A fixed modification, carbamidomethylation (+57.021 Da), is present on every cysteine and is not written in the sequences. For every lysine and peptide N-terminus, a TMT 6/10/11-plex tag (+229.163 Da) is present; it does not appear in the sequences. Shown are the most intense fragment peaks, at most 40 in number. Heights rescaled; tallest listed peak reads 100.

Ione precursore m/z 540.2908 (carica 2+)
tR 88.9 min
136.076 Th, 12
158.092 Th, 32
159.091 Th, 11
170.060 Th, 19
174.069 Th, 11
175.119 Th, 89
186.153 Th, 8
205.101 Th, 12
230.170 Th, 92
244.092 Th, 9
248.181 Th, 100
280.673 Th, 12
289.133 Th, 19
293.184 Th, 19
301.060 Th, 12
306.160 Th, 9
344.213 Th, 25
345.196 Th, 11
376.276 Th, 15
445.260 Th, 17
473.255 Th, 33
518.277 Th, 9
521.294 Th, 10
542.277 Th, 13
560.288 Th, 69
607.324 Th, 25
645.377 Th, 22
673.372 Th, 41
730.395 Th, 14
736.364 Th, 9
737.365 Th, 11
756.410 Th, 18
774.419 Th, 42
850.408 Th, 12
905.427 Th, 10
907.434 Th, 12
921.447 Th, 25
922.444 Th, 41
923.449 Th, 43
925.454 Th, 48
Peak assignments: {"y1 +R": 175.12, "y2 +M": 306.16, "y5 +SLT": 607.32, "y6 +E": 736.36, "b1 +N": 344.21, "b2 +E": 473.26, "b3 +S": 560.29, "b4 +L": 673.37, "b5 +T": 774.42, "y1-NH3": 158.09, "y2-NH3": 289.13, "b3-H2O": 542.28, "b5-H2O": 756.41, "a2": 445.26, "a4": 645.38, "whole tag": 230.17}
Rank 1: NESLTMR
ID confidence: near certain
PTMs: only the fixed ones; Monoisotopic mass: 1078.5644 Da; Cleavages seen: 6 of 6; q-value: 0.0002; Protein: Nuclear mitotic apparatus protein 1 (NUMA1, Q14980); Position in protein: 285-291; Precursor neutral mass: 1078.567 Da

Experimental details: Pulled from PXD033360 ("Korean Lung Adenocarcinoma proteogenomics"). The biological material was derived from Homo sapiens. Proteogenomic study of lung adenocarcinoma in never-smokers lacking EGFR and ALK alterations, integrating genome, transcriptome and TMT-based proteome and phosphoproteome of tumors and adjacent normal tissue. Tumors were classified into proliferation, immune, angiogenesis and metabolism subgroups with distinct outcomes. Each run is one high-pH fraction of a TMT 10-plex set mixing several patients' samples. Cleavage enzyme: trypsin. Recorded with HCD fragmentation (instrument: Q Exactive).